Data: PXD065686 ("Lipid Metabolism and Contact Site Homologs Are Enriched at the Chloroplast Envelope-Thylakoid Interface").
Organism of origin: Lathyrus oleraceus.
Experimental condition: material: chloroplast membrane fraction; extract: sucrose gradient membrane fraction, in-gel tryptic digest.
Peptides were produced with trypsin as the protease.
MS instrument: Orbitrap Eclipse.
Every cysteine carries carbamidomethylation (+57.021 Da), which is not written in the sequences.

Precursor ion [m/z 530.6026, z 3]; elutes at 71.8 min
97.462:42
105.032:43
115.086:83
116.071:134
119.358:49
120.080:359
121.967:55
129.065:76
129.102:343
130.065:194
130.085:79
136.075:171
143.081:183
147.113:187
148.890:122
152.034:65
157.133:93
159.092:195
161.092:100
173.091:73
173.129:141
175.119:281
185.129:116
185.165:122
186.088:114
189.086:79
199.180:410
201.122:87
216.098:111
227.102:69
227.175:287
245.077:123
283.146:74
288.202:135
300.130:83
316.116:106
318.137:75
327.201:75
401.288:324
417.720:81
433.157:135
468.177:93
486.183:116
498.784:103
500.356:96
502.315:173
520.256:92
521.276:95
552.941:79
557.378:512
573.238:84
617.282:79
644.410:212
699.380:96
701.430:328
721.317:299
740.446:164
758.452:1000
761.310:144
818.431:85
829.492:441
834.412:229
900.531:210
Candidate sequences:
* STDEAWAAGGSGVLLR (confidence 0.99)
Molecular formula: C68H108N20O24
Monoisotopic mass: 1588.7845 Da
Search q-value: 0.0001
Taxon: Pisum sativum
Observed mass: 1588.786 Da
Order taken from the database: S1-T2, D3-E4, A5-W6
Annotated peaks: int AA-CO 115.09 | int AG 129.07 | int AA 143.08 | imm. W 159.09 | a2+ 161.09 | y1+ 175.12 | int AGG 186.09 | b2+ 189.09 | int LL-CO 199.18 | int LL 227.18 | int DE 245.08 | y2+ 288.20 | int DEA 316.12 | y3+ 401.29 | b4+ 433.16 | b5-H2O+ 486.18 | y4+ 500.36 | y5+ 557.38 | y6+ 644.41 | y7+ 701.43 | y8-H2O+ 740.45 | y8+ 758.45 | b7+ 761.31 | y9+ 829.49 | y10+ 900.53